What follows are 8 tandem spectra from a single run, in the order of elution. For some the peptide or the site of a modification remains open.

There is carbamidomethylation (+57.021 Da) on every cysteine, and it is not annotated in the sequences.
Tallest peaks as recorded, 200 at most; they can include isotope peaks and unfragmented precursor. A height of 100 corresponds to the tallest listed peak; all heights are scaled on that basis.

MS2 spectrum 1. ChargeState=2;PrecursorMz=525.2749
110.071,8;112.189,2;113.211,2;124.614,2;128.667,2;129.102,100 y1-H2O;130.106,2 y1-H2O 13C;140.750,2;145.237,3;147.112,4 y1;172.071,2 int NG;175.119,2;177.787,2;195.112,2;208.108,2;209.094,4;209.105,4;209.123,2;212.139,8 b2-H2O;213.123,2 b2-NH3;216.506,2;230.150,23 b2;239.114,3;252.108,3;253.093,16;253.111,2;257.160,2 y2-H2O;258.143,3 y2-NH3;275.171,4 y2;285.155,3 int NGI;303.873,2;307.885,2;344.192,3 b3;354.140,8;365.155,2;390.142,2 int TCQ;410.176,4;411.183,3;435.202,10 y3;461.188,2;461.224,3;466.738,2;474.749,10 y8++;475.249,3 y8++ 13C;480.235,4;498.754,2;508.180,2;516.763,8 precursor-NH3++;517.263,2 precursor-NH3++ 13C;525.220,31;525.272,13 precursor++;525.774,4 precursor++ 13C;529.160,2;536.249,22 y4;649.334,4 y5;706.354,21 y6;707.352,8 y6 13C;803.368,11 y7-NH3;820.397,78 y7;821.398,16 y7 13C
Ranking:
#1 TKNGITCQK: secure, 99%

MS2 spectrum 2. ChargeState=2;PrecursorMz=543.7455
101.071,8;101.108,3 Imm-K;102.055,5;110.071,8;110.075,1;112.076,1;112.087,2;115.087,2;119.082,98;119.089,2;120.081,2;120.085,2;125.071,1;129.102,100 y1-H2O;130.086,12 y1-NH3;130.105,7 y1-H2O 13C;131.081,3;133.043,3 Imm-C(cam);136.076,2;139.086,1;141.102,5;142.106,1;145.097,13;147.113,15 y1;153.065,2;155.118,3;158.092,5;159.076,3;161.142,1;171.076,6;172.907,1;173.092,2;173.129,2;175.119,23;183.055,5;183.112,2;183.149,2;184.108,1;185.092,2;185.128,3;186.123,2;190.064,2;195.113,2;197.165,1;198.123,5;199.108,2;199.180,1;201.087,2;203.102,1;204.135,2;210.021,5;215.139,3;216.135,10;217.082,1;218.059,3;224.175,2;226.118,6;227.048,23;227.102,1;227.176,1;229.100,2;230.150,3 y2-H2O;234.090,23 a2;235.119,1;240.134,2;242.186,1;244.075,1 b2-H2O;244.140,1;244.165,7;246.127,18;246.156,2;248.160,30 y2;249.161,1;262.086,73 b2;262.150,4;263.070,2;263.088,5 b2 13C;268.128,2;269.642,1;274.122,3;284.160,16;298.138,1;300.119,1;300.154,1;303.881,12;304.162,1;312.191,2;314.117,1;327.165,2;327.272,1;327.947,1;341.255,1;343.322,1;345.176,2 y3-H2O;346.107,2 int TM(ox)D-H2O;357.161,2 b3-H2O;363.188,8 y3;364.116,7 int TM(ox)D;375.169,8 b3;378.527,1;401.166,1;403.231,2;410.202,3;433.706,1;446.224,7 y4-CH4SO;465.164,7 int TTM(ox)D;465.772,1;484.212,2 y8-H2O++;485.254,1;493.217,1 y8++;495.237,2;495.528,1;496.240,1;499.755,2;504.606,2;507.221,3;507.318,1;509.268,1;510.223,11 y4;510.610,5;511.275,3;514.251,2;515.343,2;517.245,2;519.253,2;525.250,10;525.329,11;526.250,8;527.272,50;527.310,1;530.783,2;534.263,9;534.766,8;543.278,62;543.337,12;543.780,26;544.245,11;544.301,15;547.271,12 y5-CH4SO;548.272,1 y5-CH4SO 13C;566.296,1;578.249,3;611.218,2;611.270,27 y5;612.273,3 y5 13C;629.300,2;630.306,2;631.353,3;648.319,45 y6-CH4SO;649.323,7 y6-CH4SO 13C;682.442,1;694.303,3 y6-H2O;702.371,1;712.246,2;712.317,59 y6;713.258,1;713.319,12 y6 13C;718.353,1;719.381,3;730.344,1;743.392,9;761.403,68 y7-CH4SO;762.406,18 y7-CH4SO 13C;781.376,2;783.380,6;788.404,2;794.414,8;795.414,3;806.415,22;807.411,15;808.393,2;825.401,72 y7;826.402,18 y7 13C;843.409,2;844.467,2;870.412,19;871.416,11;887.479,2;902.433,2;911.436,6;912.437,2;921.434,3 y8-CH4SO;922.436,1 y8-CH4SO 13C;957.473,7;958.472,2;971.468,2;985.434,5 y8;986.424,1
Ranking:
#1 TCLTTM(ox)DTK: secure, 99%

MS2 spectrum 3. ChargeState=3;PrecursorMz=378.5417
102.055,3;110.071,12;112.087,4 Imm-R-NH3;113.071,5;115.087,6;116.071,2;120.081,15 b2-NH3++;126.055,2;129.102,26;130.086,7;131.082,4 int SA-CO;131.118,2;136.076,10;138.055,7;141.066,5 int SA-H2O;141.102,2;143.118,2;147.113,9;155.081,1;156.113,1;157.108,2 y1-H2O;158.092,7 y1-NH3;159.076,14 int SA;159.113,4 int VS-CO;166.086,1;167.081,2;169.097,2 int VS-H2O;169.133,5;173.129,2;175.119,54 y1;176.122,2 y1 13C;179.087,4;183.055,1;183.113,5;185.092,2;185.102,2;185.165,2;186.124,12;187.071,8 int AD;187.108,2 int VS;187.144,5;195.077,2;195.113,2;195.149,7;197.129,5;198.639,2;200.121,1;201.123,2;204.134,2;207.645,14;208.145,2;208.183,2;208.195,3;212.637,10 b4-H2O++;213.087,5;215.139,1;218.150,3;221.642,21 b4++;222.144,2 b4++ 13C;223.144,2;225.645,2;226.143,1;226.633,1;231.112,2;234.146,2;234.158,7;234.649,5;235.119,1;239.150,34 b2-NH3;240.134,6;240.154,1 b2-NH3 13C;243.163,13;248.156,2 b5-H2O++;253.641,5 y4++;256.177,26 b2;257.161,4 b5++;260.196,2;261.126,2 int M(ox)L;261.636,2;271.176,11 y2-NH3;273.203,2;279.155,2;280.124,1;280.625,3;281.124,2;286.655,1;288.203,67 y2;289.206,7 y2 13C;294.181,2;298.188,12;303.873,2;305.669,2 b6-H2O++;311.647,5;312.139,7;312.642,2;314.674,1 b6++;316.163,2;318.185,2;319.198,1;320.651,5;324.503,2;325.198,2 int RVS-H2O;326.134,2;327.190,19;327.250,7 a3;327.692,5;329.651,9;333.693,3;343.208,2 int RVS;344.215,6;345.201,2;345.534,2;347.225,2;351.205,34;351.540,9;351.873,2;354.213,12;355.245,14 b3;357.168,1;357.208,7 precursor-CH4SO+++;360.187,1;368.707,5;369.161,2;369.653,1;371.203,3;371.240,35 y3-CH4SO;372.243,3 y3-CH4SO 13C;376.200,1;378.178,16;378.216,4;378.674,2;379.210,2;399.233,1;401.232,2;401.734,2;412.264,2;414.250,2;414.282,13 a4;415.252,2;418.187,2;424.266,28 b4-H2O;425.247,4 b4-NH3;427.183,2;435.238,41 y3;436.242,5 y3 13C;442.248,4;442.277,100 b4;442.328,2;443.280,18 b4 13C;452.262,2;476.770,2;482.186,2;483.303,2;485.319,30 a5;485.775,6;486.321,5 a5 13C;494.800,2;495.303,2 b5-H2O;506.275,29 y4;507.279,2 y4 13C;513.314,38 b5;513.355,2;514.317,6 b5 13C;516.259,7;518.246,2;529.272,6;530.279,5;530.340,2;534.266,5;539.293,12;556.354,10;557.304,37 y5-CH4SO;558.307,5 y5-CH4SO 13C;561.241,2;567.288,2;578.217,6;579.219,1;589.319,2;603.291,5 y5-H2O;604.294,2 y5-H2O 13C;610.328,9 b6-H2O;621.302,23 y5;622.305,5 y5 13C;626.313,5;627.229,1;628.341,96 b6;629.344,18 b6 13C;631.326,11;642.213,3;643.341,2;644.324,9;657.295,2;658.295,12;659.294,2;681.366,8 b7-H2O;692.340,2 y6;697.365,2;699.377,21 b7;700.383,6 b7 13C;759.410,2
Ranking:
#1 VRVSADAM(ox)LR: secure, 99%

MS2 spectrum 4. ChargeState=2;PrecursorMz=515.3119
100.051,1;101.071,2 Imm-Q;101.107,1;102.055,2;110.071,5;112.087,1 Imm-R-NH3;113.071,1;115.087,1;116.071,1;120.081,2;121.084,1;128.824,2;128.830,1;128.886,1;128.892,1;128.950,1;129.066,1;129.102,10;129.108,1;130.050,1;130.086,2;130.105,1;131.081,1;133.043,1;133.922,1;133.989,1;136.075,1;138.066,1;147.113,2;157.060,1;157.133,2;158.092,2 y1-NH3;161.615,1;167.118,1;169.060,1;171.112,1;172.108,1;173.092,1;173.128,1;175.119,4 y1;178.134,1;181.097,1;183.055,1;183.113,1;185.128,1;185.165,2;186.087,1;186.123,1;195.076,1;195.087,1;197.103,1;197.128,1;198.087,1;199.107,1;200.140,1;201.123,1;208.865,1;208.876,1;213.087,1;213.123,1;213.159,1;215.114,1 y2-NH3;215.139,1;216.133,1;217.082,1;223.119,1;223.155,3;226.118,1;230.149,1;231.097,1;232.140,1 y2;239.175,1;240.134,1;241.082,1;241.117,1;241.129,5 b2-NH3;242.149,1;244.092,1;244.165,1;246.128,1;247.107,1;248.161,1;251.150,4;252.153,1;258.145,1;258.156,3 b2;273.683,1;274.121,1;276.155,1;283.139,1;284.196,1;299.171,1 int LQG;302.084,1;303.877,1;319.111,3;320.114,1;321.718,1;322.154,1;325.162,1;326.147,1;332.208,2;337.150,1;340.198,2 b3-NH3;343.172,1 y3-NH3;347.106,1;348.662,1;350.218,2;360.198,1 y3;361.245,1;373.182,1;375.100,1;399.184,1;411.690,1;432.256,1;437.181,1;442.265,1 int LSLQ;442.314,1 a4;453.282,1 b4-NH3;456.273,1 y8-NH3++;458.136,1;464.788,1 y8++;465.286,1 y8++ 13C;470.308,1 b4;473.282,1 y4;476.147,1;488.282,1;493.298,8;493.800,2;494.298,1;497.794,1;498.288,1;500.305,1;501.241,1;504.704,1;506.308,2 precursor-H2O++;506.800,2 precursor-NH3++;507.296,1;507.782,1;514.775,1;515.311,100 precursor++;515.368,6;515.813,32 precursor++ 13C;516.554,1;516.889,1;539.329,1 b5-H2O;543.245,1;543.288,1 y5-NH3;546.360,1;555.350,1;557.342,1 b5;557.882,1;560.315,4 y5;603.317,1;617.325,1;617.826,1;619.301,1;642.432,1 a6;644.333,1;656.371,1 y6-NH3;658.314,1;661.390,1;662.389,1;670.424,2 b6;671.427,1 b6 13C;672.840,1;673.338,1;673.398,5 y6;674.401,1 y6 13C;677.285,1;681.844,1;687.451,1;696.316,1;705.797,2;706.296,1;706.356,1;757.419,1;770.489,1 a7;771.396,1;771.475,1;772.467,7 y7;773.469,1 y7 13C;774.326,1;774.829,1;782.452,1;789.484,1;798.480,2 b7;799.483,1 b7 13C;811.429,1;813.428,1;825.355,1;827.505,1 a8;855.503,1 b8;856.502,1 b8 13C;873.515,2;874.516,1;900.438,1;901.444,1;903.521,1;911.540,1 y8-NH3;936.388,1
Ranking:
#1 TRVLSLQGR: secure, 99%

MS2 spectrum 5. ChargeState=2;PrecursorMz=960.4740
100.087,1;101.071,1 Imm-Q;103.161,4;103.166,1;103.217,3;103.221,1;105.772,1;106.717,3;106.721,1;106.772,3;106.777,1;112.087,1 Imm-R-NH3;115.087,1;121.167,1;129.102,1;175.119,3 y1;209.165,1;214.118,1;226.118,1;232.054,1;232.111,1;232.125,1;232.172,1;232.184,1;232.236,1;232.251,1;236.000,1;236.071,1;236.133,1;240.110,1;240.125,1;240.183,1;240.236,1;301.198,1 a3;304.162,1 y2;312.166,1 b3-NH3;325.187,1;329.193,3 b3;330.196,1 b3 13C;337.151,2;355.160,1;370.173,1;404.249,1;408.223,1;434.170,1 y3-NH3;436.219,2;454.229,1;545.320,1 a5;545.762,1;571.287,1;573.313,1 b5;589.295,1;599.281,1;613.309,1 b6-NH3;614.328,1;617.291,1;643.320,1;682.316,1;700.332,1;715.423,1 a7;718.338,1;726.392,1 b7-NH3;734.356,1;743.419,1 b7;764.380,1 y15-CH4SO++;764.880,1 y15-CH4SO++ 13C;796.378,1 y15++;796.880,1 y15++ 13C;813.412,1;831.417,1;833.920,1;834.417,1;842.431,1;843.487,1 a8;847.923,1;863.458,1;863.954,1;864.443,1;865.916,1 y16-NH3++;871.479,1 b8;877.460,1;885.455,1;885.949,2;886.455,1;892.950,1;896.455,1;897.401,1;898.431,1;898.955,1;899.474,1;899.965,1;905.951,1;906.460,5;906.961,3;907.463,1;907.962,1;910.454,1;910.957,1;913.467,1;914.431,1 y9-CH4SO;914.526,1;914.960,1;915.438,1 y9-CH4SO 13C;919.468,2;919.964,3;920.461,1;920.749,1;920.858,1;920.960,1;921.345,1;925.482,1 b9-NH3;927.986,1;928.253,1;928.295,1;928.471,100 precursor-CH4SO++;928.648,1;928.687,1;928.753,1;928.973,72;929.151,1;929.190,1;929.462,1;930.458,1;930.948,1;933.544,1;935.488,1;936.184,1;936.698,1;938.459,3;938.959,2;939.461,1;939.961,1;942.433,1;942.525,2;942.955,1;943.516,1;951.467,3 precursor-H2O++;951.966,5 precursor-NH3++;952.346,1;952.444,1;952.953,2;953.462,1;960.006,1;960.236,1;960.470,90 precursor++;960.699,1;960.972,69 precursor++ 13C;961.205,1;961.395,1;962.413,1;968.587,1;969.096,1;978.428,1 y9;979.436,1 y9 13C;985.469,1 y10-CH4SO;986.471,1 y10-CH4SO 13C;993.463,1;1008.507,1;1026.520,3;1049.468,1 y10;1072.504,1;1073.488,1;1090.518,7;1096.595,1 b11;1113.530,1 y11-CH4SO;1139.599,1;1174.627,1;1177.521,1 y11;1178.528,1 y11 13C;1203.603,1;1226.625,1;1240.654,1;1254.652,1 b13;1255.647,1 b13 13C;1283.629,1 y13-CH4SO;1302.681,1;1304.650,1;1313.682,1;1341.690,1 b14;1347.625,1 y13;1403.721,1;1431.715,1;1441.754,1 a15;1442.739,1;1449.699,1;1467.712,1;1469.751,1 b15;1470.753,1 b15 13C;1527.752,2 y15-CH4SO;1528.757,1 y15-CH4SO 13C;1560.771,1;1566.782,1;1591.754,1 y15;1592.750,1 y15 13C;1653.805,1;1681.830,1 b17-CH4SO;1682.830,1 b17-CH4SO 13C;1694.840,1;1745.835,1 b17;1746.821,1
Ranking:
#1 TARPFGIQAPGGTSQM(ox)ER: uncertain, 60%

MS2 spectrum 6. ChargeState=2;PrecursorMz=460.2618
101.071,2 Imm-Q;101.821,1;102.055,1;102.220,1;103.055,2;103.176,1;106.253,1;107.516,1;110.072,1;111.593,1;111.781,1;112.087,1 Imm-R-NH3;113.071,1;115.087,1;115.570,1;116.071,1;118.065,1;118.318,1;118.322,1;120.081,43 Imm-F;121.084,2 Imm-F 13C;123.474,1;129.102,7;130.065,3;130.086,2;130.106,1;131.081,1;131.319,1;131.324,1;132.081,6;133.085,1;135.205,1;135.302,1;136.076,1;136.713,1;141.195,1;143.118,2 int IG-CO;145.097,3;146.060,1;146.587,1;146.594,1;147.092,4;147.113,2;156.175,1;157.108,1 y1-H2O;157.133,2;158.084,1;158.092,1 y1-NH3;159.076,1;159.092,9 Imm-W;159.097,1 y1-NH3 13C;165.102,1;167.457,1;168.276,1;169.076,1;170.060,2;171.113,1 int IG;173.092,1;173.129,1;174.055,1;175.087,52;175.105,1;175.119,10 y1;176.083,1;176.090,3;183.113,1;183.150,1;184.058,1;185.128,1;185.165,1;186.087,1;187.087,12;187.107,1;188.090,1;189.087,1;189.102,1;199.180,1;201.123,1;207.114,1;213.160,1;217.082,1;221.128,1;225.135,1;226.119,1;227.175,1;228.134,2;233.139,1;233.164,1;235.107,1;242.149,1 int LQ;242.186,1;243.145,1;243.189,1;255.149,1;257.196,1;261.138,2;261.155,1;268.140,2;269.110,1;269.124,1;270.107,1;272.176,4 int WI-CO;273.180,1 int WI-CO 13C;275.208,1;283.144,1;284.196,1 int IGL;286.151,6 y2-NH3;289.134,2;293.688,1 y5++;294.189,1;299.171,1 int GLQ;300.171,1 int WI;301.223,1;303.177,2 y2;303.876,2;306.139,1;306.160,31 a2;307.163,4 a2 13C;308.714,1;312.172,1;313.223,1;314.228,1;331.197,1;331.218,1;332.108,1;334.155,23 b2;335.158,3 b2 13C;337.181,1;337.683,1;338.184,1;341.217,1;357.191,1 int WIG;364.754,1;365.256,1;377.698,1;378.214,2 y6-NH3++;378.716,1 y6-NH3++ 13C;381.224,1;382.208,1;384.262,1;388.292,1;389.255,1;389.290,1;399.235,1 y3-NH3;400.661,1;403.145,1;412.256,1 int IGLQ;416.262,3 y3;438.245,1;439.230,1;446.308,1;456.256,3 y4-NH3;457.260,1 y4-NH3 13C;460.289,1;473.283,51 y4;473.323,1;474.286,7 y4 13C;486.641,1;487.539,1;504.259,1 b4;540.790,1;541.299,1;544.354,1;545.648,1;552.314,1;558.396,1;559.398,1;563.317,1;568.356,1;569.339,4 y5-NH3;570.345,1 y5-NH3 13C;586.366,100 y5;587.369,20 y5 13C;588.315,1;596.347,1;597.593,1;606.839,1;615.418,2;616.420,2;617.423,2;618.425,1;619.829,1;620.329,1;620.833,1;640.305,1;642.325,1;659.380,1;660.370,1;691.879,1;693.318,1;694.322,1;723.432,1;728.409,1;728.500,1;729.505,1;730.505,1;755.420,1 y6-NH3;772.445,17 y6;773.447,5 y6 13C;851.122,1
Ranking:
#1 FWIGLQR: secure, 99%

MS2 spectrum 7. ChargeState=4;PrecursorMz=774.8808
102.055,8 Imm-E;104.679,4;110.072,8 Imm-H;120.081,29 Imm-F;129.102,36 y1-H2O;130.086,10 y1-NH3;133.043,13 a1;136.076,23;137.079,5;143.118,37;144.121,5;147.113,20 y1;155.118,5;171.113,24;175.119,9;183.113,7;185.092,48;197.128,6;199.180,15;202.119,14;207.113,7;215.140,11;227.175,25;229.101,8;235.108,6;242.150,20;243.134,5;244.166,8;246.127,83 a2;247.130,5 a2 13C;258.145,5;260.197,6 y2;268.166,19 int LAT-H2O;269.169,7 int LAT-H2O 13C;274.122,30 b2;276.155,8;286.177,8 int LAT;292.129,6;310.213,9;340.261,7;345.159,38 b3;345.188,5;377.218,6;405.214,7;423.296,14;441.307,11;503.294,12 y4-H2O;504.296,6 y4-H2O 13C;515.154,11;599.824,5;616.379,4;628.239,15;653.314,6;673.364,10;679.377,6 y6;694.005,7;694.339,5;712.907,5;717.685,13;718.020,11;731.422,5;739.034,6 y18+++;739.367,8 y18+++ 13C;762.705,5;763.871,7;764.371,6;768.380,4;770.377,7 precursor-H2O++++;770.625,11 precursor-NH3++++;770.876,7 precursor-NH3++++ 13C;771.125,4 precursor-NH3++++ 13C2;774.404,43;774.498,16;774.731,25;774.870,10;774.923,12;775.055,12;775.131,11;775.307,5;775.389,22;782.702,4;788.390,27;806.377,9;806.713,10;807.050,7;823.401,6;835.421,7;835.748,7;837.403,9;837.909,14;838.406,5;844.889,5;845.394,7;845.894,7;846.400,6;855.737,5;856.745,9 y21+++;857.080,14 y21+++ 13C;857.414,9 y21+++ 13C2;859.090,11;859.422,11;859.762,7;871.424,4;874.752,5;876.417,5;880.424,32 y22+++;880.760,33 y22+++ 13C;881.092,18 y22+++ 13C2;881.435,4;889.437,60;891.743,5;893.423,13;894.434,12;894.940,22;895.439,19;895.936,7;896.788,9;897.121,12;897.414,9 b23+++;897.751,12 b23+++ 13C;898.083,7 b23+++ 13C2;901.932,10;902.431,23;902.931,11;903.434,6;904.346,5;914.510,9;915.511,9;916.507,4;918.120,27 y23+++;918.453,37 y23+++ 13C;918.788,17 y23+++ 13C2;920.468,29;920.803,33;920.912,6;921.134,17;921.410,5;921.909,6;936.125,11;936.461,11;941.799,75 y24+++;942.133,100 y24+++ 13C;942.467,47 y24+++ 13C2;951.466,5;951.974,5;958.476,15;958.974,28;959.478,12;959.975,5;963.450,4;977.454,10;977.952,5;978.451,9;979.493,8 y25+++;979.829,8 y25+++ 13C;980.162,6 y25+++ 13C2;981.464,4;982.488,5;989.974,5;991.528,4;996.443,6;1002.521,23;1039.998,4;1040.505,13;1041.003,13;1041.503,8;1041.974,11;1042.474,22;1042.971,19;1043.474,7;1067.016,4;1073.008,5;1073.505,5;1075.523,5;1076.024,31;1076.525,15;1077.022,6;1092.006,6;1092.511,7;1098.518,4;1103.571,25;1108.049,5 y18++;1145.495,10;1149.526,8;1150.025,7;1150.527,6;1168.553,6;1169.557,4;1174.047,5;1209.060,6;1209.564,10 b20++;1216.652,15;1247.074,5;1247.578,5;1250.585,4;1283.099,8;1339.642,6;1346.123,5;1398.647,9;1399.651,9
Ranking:
#1 CLALATHDNPLRREEM(ox)HLEDSANFIK: probable, 90%

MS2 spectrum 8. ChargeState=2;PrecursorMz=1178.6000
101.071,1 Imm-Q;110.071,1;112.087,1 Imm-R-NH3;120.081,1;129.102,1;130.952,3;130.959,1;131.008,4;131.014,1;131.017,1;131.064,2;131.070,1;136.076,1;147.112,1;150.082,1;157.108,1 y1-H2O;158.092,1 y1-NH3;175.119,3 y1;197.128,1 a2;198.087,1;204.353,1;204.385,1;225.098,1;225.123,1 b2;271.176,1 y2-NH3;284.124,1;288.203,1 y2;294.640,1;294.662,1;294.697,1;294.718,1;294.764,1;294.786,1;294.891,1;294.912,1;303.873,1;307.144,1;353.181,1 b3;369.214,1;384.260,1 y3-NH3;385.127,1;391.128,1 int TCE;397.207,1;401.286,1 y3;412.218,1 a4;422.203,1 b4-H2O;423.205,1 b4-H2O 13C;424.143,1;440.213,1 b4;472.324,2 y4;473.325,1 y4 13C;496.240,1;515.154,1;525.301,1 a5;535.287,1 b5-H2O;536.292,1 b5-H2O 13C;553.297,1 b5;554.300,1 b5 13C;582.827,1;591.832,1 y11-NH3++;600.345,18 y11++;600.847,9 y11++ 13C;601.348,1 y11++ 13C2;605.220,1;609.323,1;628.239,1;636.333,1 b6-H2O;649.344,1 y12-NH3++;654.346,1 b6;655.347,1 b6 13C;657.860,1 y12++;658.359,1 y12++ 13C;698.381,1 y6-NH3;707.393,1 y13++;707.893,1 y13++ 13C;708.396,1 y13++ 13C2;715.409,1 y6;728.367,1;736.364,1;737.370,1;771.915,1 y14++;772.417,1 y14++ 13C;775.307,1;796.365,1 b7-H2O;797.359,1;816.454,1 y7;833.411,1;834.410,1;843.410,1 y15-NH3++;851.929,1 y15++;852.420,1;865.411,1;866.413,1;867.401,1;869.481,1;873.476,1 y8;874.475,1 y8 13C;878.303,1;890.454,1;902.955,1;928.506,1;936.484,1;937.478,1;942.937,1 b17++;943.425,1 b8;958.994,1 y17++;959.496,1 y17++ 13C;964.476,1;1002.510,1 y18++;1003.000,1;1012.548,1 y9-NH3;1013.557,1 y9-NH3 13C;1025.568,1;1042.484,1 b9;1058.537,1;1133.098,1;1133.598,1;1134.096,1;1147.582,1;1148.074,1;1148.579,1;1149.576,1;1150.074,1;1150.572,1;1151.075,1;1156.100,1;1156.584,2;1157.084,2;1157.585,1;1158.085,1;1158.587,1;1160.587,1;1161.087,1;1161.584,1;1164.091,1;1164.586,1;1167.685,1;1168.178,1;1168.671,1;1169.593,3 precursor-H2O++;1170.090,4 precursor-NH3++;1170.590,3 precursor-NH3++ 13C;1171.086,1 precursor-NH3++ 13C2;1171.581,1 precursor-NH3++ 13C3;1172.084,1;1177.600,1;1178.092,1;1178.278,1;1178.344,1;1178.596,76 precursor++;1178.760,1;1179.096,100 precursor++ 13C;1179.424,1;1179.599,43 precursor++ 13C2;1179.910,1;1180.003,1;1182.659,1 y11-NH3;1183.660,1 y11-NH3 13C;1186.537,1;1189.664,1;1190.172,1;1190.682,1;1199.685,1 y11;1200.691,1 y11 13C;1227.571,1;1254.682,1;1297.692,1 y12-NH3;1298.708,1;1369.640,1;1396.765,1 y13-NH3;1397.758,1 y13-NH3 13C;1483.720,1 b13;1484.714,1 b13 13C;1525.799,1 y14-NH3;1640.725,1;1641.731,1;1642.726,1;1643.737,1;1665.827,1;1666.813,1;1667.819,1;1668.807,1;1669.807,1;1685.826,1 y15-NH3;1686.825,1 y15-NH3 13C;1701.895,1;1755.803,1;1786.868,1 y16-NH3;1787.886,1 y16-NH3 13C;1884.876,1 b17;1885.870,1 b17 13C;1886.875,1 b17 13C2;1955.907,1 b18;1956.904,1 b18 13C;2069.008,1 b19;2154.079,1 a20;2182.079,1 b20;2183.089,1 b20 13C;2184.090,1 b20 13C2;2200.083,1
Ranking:
#1 (pyro)-QIQSLTCEVDGLRGTNEALLR: secure, 99%

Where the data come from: The origin of the sample is Homo sapiens. Sample details: material: right atrium biopsy; clinical group: mitral valve regurgitation; fraction: 7. Digestion was done with trypsin. Spectra were recorded on Q Exactive using HCD fragmentation.